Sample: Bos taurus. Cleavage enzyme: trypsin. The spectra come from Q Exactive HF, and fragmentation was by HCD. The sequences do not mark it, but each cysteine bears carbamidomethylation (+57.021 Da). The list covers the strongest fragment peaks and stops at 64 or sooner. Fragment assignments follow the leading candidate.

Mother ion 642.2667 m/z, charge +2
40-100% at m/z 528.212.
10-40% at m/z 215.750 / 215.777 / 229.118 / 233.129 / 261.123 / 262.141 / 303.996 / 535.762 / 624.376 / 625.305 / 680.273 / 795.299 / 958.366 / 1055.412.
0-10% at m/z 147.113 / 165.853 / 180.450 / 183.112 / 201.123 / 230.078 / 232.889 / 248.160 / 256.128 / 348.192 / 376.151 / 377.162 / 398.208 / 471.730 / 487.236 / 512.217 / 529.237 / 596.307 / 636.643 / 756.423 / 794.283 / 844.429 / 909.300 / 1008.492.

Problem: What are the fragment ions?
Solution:
- y1, 147.113
- a2, 201.123
- b2, 229.118
- PY-CO internal, 233.129
- PY internal, 261.123
- y2, 262.141
- DPY internal, 376.151
- y3, 377.162
- y9 2+, 528.212
- y6, 680.273
- y7, 795.299
- y8, 958.366
- y9, 1055.412

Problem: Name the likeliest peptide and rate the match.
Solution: LDPYDSSEDDK - 99%

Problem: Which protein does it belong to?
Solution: Septin 4 (SEPT4, A1L524), residues 220 to 230 (other genes whose proteins hold it: 1).

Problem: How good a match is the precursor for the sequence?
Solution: The expected m/z is 642.2673, making the error -1.0 ppm.

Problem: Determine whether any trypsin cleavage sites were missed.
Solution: No missed cleavages.